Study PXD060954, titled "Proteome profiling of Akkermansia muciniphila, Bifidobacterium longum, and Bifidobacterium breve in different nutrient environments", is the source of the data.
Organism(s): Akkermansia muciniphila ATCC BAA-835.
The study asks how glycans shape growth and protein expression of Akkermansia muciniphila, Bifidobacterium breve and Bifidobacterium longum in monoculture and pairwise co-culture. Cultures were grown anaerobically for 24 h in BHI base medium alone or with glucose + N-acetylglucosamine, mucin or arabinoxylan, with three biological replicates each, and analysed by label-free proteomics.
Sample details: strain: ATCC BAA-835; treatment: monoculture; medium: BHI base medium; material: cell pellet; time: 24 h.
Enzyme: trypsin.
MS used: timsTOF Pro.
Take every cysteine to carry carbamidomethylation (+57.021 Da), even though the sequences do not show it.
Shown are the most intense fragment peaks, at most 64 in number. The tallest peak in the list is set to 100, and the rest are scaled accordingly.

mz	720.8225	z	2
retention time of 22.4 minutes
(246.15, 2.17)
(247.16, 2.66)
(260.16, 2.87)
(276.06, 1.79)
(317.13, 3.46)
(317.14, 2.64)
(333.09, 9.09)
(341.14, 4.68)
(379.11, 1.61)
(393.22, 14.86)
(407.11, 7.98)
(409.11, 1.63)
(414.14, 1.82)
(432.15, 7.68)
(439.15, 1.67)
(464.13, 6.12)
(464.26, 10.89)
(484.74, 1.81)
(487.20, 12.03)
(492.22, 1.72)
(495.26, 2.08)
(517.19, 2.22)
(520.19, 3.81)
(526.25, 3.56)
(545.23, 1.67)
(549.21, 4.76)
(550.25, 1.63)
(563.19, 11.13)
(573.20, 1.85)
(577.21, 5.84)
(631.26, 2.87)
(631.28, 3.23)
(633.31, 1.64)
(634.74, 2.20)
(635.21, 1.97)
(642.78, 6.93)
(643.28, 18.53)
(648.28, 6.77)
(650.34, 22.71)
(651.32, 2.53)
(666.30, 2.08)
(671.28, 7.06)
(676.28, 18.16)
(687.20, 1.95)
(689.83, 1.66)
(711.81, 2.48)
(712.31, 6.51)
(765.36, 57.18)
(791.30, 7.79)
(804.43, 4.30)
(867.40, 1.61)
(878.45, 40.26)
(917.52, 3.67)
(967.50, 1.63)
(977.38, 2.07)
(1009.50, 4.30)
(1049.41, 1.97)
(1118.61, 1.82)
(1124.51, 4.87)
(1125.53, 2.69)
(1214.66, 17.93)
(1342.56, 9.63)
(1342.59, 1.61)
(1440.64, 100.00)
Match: VGCDMIDWAFAR (prob. 0.99)
Intensity explained: 71%
Bonds covered: 10 of 11
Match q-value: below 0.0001
Taxon: Akkermansia muciniphila
Neutral mass: 1439.630 Da
Ions assigned:
- 246.15: y2
- 393.22: y3
- 464.26: y4
- 650.34: y5
- 765.36: y6
- 878.45: y7
- 1009.50: y8
- 1124.51: y9
- 642.78: y10(2+)
- 671.28: y11(2+)
- 317.13: b3
- 432.15: b4
- 563.19: b5
- 676.28: b6
- 791.30: b7
- 977.38: b8
- 633.31: y5-17
- 414.14: b4-18
- 648.28: a6
- 711.81: prec-18(2+)
- 712.31: prec-17(2+)
- 1440.64: prec
- 276.06: internal CD
- 333.09: internal GCD
- 407.11: internal CDM
- 520.19: internal CDMI